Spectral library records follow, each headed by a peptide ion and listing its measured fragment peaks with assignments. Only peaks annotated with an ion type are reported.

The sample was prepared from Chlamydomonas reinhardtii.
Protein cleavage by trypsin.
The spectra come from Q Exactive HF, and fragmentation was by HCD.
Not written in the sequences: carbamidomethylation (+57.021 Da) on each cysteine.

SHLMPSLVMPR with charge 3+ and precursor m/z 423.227
104.053 14 immonium M
110.072 8 immonium H
175.119 79 y1+
203.122 8 internal-VM-CO
225.098 53 b2+
231.116 5 internal-VM
243.133 5 y4-NH3++
255.144 32 y2-NH3+
272.172 57 y2+
320.171 9 b3-H2O+
338.182 100 b3+
403.212 57 y3+
441.228 7 a4+
469.221 43 b4+
502.280 65 y4+
615.364 9 y5+
635.293 10 b6-H2O+
Est. probability: 99%

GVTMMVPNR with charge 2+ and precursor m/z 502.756
104.053 9 immonium M
112.087 4 immonium R-NH3
129.102 85 a2+
157.097 76 b2+
173.129 3 internal-VT-CO
175.119 28 y1+
201.124 2 internal-VT
203.121 6 internal-MV-CO
205.101 38 internal-TM-CO
212.103 5 internal-PN
215.085 4 internal-TM-H2O
230.150 2 a3+
231.116 3 internal-MV
233.096 30 internal-TM
235.093 6 internal-MM-CO
240.134 27 b3-H2O+
258.145 36 b3+
263.088 7 internal-MM
272.135 6 y2-NH3+
289.161 3 y2+
364.136 7 internal-TMM
368.203 3 y3-H2O+
369.188 34 y3-NH3+
371.175 7 b4-H2O+
386.214 79 y3+
389.183 3 b4+
468.255 4 y4-NH3+
485.283 54 y4+
599.293 2 y5-NH3+
616.324 100 y5+
747.363 35 y6+
848.412 35 y7+
Est. probability: 99%

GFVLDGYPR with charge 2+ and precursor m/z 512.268
112.087 3 immonium R-NH3
120.081 57 immonium F
136.076 36 immonium Y
158.092 4 y1-NH3+
175.120 20 y1+
177.102 100 a2+
185.165 24 internal-VL-CO
205.097 87 b2+
213.159 8 internal-VL
229.118 3 internal-LD
255.145 42 y2-NH3+
272.172 16 y2+
304.165 25 b3+
328.185 3 internal-VLD
492.256 95 y4+
607.284 69 y5+
720.368 70 y6+
819.434 21 y7+
Est. probability: 99%

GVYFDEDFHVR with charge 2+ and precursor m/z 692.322
110.072 35 immonium H
120.081 14 immonium F
129.102 34 a2+
136.076 100 immonium Y
175.119 30 y1+
274.185 6 y2+
558.314 15 y4+
802.385 10 y6+
917.412 17 y7+
1064.482 20 y8+
Est. probability: 99%

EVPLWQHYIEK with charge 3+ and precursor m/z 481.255
101.072 11 immonium Q
102.055 37 a1+
110.072 20 immonium H
129.102 51 y1-H2O+
130.086 22 y1-NH3+
136.076 24 immonium Y
147.113 32 y1+
159.092 26 immonium W
201.123 100 a2+
211.108 12 b2-H2O+
258.145 15 y2-H2O+
276.155 11 y2+
405.215 19 y9+++
493.743 9 y7-NH3++
552.299 10 y4+
558.794 11 y8++
689.364 17 y5+
817.418 12 y6+
1003.494 15 y7+
Est. probability: 99%